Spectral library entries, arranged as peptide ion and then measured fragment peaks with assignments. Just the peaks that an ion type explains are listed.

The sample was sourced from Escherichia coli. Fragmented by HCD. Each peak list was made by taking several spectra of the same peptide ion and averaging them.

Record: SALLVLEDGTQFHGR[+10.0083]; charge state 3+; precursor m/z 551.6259
(101.07,17%) [imm. Q]
(102.06,23%) [imm. E]
(110.07,60%) [imm. H]
(120.08,40%) [imm. F]
(131.08,100%) [a2]
(141.07,9%) [b2-H2O]
(159.08,90%) [b2]
(185.13,46%) [y1]
(195.09,11%) [int(HG)]
(199.18,51%) [int(LL-CO)]
(215.14,46%) [int(LE-CO)]
(227.17,38%) [int(LL)]
(242.15,63%) [y2]
(243.13,20%) [int(LE)]
(254.15,11%) [b3-H2O]
(272.16,90%) [b3]
(285.13,16%) [int(FH)]
(379.21,55%) [y3]
(385.24,11%) [b4]
(519.73,8%) [y9-H2O^2+]
(526.27,59%) [y4]
(637.31,14%) [y5-NH3]
(654.33,31%) [y5]
(755.38,16%) [y6]
(794.38,12%) [y7-H2O]
(812.40,89%) [y7]
(909.41,11%) [y8-H2O]
(927.43,67%) [y8]
(1038.46,17%) [y9-H2O]
(1056.47,50%) [y9]
(1169.55,21%) [y10]
Estimated confidence: 99%